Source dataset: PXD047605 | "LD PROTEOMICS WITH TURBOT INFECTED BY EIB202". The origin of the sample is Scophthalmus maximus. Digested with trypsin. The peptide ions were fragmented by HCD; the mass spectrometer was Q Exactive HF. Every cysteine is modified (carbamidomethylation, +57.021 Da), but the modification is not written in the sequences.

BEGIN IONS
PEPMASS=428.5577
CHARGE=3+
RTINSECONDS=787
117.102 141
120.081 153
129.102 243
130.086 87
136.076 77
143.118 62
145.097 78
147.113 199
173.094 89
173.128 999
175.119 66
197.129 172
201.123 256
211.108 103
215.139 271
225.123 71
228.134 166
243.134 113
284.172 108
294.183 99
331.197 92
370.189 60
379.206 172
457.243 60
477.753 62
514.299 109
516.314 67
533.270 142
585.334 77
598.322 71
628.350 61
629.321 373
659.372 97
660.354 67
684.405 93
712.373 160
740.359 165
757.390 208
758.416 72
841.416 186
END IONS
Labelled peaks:
173.128  a2
201.123  b2
129.102  y1-H2O
147.113  y1
841.416  y7
712.373  y6
533.270  y9-H2O++
284.172  y2
130.086  y1-NH3
477.753  y8++
ID: SLELENNSLHK - 0.99
PTMs: none | Formula: C54H90N16O20 | Share of listed intensity explained: 41% | Bonds covered: 6 of 10 | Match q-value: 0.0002 | Precursor neutral mass: 1282.651 Da | Residues the ladder does not order: S1-L2, N6-L9